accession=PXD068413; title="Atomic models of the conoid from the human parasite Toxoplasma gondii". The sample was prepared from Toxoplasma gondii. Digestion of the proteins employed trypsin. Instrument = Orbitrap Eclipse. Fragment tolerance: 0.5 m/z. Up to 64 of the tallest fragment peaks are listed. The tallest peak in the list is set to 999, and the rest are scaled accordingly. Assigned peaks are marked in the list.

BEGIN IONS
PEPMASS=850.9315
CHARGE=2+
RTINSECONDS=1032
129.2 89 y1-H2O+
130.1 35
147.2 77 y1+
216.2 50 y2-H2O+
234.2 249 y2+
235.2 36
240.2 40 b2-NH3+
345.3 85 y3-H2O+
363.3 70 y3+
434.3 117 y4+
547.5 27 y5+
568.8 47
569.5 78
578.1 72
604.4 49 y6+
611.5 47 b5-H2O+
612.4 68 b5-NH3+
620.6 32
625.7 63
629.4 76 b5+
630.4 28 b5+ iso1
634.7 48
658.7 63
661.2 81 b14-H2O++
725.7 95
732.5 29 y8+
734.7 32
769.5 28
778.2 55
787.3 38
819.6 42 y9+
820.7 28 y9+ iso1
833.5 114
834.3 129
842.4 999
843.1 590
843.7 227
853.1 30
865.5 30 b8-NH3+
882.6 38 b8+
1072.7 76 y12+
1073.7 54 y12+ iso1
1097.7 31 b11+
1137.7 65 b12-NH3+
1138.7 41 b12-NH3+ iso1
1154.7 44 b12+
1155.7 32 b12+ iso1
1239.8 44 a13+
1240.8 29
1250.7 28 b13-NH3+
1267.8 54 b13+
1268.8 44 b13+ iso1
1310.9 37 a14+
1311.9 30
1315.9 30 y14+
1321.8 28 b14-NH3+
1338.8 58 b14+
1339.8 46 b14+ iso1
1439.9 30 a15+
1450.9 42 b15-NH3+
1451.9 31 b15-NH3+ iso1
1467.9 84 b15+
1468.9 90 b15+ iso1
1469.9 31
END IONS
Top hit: QQESRPGVSGAGLAESK
Probability: 0.99
Also possible: none close
Elemental formula: C69H117N23O27
Monoisotopic mass: 1699.8489 Da
Mass error: -0.3 ppm
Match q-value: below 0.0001
Organism: Toxoplasma gondii
Neutral mass: 1699.848 Da